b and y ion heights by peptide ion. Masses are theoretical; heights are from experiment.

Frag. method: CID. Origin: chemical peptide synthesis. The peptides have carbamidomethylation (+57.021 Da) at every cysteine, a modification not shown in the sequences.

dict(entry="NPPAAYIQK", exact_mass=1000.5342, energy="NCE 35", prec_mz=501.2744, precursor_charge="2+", ions=[(395.727, 100.0, "y7²⁺"), (444.253, 74.5, "y8²⁺"), (790.446, 67.4, "y7"), (212.103, 14.2, "b2"), (551.319, 7.8, "y4"), (622.356, 6.3, "y5"), (693.393, 6.1, "y6"), (309.156, 2.4, "b3"), (855.436, 2.1, "b8"), (380.193, 2.1, "b4"), (388.255, 1.9, "y3"), (451.230, 1.6, "b5"), (275.171, 1.4, "y2"), (727.377, 1.3, "b7"), (614.293, 1.2, "b6"), (147.113, 0.7, "y1"), (887.499, 0.3, "y8"), (276.163, 0.1, "y4²⁺"), (347.200, 0.1, "y6²⁺")])

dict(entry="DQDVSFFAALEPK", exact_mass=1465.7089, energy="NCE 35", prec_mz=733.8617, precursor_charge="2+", ions=[(1009.535, 100.0, "y9"), (1223.558, 59.9, "b11"), (1223.631, 59.9, "y11"), (1094.515, 46.6, "b10"), (922.503, 26.7, "y8"), (359.120, 25.9, "b3"), (775.435, 25.0, "y7"), (373.208, 23.4, "y3"), (557.329, 21.0, "y5"), (244.093, 20.6, "b2"), (244.166, 20.6, "y2"), (458.188, 20.5, "b4"), (628.366, 16.7, "y6"), (1108.604, 13.3, "y10"), (981.431, 11.7, "b9"), (910.394, 10.8, "b8"), (486.292, 9.7, "y4"), (545.220, 8.5, "b5"), (839.357, 6.7, "b7"), (692.289, 6.5, "b6"), (676.348, 2.1, "y12²⁺"), (1320.611, 0.8, "b12"), (612.319, 0.7, "y11²⁺"), (388.221, 0.3, "y7²⁺"), (505.271, 0.2, "y9²⁺")])

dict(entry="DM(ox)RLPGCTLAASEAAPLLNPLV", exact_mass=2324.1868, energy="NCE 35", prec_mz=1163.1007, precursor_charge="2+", ions=[(1560.714, 100.0, "b15"), (765.487, 89.2, "y7"), (999.493, 50.9, "b19²⁺"), (1104.561, 43.0, "b21²⁺"), (1131.529, 30.0, "b10"), (1105.587, 28.6, "y21²⁺"), (1489.677, 28.3, "b14"), (836.524, 24.8, "y8"), (1202.566, 20.4, "b11"), (1883.935, 20.2, "b18"), (942.471, 17.4, "b18²⁺"), (1997.978, 17.3, "b19"), (1123.636, 16.7, "y11"), (1060.491, 14.1, "b9"), (1793.947, 13.5, "y18"), (442.266, 13.2, "y4"), (1418.640, 12.0, "b13"), (532.255, 11.8, "b4"), (907.561, 9.6, "y9"), (1289.598, 9.2, "b12"), (1770.851, 7.8, "b17"), (1036.604, 7.5, "y10"), (1048.019, 6.4, "b20²⁺"), (1032.070, 6.0, "y20²⁺"), (1194.673, 5.9, "y12"), (1265.710, 5.5, "y13"), (846.360, 5.5, "b7"), (885.929, 5.1, "b17²⁺"), (947.407, 4.3, "b8"), (780.861, 3.7, "b15²⁺"), (555.350, 3.4, "y5"), (328.223, 3.3, "y3"), (419.171, 2.7, "b3"), (829.387, 2.4, "b16²⁺"), (1479.842, 2.1, "y15"), (709.824, 2.0, "b13²⁺"), (1657.767, 1.6, "b16"), (745.342, 1.4, "b14²⁺"), (668.434, 1.3, "y6"), (686.329, 1.2, "b6"), (1378.794, 1.1, "y14"), (629.308, 1.0, "b5"), (1907.031, 0.9, "y19"), (645.302, 0.8, "b12²⁺"), (1639.872, 0.7, "y16"), (1696.894, 0.3, "y17")])

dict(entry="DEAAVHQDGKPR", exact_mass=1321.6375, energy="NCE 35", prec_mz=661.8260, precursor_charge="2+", ions=[(837.433, 100.0, "y7"), (457.288, 53.3, "y4"), (539.791, 52.0, "y10²⁺"), (604.313, 47.1, "y11²⁺"), (700.374, 34.6, "y6"), (866.364, 33.0, "b8"), (419.220, 30.4, "y7²⁺"), (387.151, 26.0, "b4"), (316.114, 24.8, "b3"), (936.501, 22.7, "y8"), (623.278, 21.1, "b6"), (504.273, 20.8, "y9²⁺"), (572.315, 20.7, "y5"), (468.754, 17.8, "y8²⁺"), (1051.480, 16.8, "b10"), (272.172, 14.4, "y2"), (751.337, 12.1, "b7"), (245.077, 12.1, "b2"), (486.219, 8.1, "b5"), (1007.538, 4.9, "y9"), (923.385, 2.5, "b9"), (1078.575, 2.2, "y10"), (400.267, 2.2, "y3"), (1148.533, 0.8, "b11"), (462.196, 0.4, "b9²⁺"), (574.770, 0.4, "b11²⁺"), (526.244, 0.2, "b10²⁺")])

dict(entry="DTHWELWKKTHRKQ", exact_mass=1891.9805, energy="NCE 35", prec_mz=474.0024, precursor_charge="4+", ions=[(513.956, 100.0, "y11³⁺"), (408.877, 78.8, "b9³⁺"), (408.916, 78.8, "y9³⁺"), (463.288, 50.0, "y7²⁺"), (556.328, 49.4, "y8²⁺"), (669.263, 28.1, "b5"), (669.379, 28.1, "y5"), (451.930, 20.2, "y10³⁺"), (770.431, 12.0, "y11²⁺"), (677.391, 11.6, "y10²⁺"), (612.812, 11.3, "b9²⁺"), (612.870, 11.3, "y9²⁺"), (582.978, 11.2, "b13³⁺"), (399.241, 10.4, "y6²⁺"), (371.221, 9.7, "y8³⁺"), (354.141, 9.2, "b3"), (540.220, 8.2, "b4"), (540.279, 8.2, "b12³⁺"), (442.559, 7.9, "b10³⁺"), (568.331, 7.2, "y4"), (593.325, 7.1, "y13³⁺"), (431.272, 6.7, "y3"), (217.082, 5.6, "b2"), (782.347, 5.0, "b6"), (335.135, 4.6, "b5²⁺"), (335.193, 4.6, "y5²⁺"), (391.677, 4.2, "b6²⁺"), (488.246, 3.5, "b11³⁺"), (797.474, 3.2, "y6"), (548.764, 3.0, "b8²⁺"), (147.076, 2.9, "y1"), (284.669, 2.6, "y4²⁺"), (275.171, 2.1, "y2"), (309.195, 2.0, "y7³⁺"), (968.426, 1.5, "b7"), (216.140, 1.2, "y3²⁺"), (190.115, 0.9, "y4³⁺"), (663.336, 0.7, "b10²⁺"), (731.865, 0.6, "b11²⁺"), (366.179, 0.5, "b8³⁺"), (1096.521, 0.5, "b8"), (925.569, 0.5, "y7"), (223.798, 0.4, "y5³⁺"), (889.484, 0.2, "y13²⁺"), (138.089, 0.2, "y2²⁺")])

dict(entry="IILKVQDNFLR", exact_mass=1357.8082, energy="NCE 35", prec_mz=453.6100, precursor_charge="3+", ions=[(567.423, 100.0, "b5"), (566.827, 54.4, "y9²⁺"), (227.175, 19.4, "b2"), (623.369, 17.2, "y10²⁺"), (549.314, 4.2, "y4"), (435.271, 2.4, "y3"), (891.468, 1.7, "y7"), (288.203, 1.3, "y2"), (664.341, 1.2, "y5"), (340.259, 0.9, "b3"), (405.758, 0.6, "b7²⁺"), (792.400, 0.6, "y6"), (536.313, 0.5, "b9²⁺"), (175.119, 0.4, "y1"), (462.779, 0.4, "b8²⁺"), (348.244, 0.3, "b6²⁺"), (396.704, 0.2, "y6²⁺"), (695.481, 0.2, "b6"), (810.508, 0.2, "b7"), (275.161, 0.2, "y4²⁺"), (924.551, 0.2, "b8"), (332.674, 0.1, "y5²⁺"), (218.139, 0.1, "y3²⁺"), (1071.620, 0.1, "b9"), (468.354, 0.1, "b4"), (592.856, 0.1, "b10²⁺"), (1019.563, 0.1, "y8"), (446.238, 0.1, "y7²⁺")])

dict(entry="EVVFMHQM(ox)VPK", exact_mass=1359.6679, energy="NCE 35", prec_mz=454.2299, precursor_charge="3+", ions=[(517.252, 100.0, "y8²⁺"), (443.717, 54.6, "y7²⁺"), (378.197, 26.2, "y6²⁺"), (566.786, 16.5, "y9²⁺"), (436.210, 10.3, "b7²⁺"), (244.166, 2.1, "y2"), (309.668, 1.5, "y5²⁺"), (616.320, 1.3, "y10²⁺"), (743.354, 0.9, "b6"), (229.118, 0.8, "b2"), (147.113, 0.8, "y1"), (343.234, 0.7, "y3"), (372.181, 0.6, "b6²⁺"), (509.728, 0.4, "b8²⁺"), (328.187, 0.4, "b3"), (559.262, 0.4, "b9²⁺"), (618.328, 0.4, "y5"), (490.269, 0.3, "y4"), (475.255, 0.3, "b4"), (606.296, 0.2, "b5"), (172.121, 0.2, "y3²⁺"), (886.427, 0.1, "y7"), (755.387, 0.1, "y6")])